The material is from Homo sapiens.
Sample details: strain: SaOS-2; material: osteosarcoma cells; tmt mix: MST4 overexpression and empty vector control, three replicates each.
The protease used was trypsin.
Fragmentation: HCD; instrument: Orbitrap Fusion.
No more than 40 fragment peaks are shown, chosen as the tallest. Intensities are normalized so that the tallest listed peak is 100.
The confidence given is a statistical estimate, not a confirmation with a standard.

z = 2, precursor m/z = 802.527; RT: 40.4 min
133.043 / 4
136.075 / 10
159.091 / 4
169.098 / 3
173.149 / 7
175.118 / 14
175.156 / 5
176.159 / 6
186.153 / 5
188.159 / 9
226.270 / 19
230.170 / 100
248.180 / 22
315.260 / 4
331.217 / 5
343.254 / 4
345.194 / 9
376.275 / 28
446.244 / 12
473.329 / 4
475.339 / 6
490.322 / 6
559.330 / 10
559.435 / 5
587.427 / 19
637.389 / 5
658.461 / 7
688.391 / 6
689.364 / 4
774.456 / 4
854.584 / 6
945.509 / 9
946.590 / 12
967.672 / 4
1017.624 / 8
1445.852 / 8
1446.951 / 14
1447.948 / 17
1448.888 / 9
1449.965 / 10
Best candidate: [TMT6plex]-K[TMT6plex]APVLFNK[TMT6plex] [near certain]
PTMs: a TMT 6/10/11-plex tag on the N-terminus, a TMT 6/10/11-plex tag on K1 and a TMT 6/10/11-plex tag on K8
Monoisotopic mass: 1603.0430 Da
Share of listed intensity explained: 46%
Bond coverage: 6 of 7
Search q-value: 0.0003
Residues the ladder does not order: P3-V4
What each peak is: y1 376.275 | y2 490.322 | y3 637.389 | y6 946.590 | y7 1017.624 | b1 587.427 | b2 658.461 | b4 854.584 | b5 967.672 | b5-H2O²⁺ 475.339 | a1 559.435 | cleaved tag 230.170